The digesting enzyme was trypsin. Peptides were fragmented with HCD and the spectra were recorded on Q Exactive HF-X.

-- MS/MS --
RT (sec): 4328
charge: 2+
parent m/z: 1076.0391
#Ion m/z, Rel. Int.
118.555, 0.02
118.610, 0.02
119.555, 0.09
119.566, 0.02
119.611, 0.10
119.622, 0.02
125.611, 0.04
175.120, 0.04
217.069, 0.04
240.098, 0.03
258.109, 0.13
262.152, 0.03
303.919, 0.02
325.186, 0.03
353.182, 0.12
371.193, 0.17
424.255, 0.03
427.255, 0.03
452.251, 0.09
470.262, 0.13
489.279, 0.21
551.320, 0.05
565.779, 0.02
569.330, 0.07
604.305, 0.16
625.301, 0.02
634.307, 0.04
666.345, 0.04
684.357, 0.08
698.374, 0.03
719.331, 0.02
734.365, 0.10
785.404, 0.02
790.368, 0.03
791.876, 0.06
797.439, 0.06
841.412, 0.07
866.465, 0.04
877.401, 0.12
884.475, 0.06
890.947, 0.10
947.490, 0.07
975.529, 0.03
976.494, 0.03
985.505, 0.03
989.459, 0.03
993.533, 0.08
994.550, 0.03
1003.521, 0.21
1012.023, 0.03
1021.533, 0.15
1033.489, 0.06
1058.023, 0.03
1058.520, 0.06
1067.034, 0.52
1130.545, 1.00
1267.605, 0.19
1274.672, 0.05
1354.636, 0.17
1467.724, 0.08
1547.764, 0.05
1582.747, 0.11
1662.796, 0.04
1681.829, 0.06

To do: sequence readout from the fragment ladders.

In neutral form, the 2+ precursor at m/z 1076.0391 has a mass of 2150.064 Da.

y series, reading in from the C-terminus, initial value water plus a proton (19.018):
y1 175.120: +156.102 = R
y2 262.152: +87.032 = S
y4 489.279: +227.127 = a gap that could be A + R, or L/I + N, or Q + V
y5 604.305: +115.026 = D
y6 719.331: +115.026 = D
y7 790.368: +71.037 = A
y8 877.401: +87.033 = S
y ion 1033.489: +156.088 = a gap that could be R, or G + V
y ion 1130.545: +97.056 = P
y ion 1267.605: +137.060 = H
y ion 1354.636: +87.031 = S
y ion 1467.724: +113.088 = L/I
y ion 1582.747: +115.023 = D
y ion 1681.829: +99.082 = V
Last y -> MH+ (whole peptide): 469.24 = a gap of unknown composition

b series, read from the N-terminus, starting from a proton (1.007):
b2 258.109: +257.102 = a gap that could be A + W, or C(+57.02) + P, or E + Q
b3 371.193: +113.084 = L/I
b4 470.262: +99.069 = V
b5 569.330: +99.068 = V
b6 684.357: +115.027 = D
b7 797.439: +113.082 = L/I
b8 884.475: +87.036 = S
b9 1021.533: +137.058 = H
b ion 1274.672: +253.139 = a gap that could be P + R
b ion 1547.764: +273.092 = a gap that could be S + W
b ion 1662.796: +115.032 = D

Together the steps give {257.102}LVVDLSHP{156.088}SADD{227.127}SR, with each open stretch written as its mass. Each L may be isoleucine.

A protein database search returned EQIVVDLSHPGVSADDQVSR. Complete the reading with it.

257.102 = EQ (calculated 257.101)
156.088 = GV (calculated 156.090)
227.127 = QV (calculated 227.127)
Its calculated mass is 2150.060 Da, and the precursor gives 2150.064.

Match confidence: very strong
Labelled peaks: 175.120 y(1) | 262.152 y(2) | 489.279 y(4) | 604.305 y(5) | 719.331 y(6) | 790.368 y(7) | 877.401 y(8) | 1033.489 y(10) | 1130.545 y(11) | 565.779 y(11)^2+ | 1267.605 y(12) | 634.307 y(12)^2+ | 1354.636 y(13) | 1467.724 y(14) | 734.365 y(14)^2+ | 1582.747 y(15) | 791.876 y(15)^2+ | 1681.829 y(16) | 841.412 y(16)^2+ | 890.947 y(17)^2+ | 947.490 y(18)^2+ | 258.109 b(2) | 371.193 b(3) | 470.262 b(4) | 569.330 b(5) | 684.357 b(6) | 797.439 b(7) | 884.475 b(8) | 1021.533 b(9) | 1274.672 b(12) | 1547.764 b(15) | 1662.796 b(16) | 625.301 y(12)-H2O^2+ | 240.098 b(2)-H2O | 353.182 b(3)-H2O | 452.251 b(4)-H2O | 551.320 b(5)-H2O | 666.345 b(6)-H2O | 866.465 b(8)-H2O | 1003.521 b(9)-H2O | 993.533 a(9) | 1067.034 prec-H2O^2+ | 427.255 int. IVVD